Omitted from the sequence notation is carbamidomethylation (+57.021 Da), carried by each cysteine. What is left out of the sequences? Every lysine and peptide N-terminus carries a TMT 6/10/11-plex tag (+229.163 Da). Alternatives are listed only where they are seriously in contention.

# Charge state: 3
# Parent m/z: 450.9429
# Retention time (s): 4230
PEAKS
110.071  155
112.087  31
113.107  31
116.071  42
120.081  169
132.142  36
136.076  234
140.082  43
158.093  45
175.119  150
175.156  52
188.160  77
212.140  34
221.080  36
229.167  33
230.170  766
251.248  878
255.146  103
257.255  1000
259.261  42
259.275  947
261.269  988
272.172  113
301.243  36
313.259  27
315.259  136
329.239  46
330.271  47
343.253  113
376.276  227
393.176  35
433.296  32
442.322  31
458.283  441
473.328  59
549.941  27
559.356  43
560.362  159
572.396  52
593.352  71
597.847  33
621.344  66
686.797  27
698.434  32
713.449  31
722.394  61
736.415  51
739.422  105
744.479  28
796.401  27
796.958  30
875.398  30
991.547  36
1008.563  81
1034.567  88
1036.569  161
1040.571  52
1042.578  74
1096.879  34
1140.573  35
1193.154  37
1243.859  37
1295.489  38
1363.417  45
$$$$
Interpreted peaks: y1 +R = 175.12, y2 +P = 272.17, y6 = 1008.56, b1 +I = 343.25, b2 +D = 458.28, b3 +Y = 621.34, b4 +T = 722.39, y1-17 = 158.09, y2-17 = 255.15, y4-17 = 713.45, y6-17 = 991.55, a1 = 315.26, a3 = 593.35, R-17 immonium = 112.09, Y immonium = 136.08, intact tag = 230.17
Call: IDYTKPR
Reliability: 99%
Modified residues: only the fixed ones | Monoisotopic mass: 1349.8073 Da | Precursor error: -0.3 ppm | Matched intensity: 28% | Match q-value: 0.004

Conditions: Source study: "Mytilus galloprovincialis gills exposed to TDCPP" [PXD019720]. Organism: Mytilus galloprovincialis. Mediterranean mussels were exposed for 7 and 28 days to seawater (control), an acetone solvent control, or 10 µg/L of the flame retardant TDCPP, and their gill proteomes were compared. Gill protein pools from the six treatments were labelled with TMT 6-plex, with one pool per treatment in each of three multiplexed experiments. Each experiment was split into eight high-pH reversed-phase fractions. Conditions of this sample: run type: fraction series; material: gills; mixed conditions: control, solvent control (acetone) and TDCPP 10 µg/L at 7 and 28 days; extract: high pH reversed-phase peptide fraction; fraction: fraction 6. Digestion protease: trypsin. The measurements were made on LTQ Orbitrap Elite.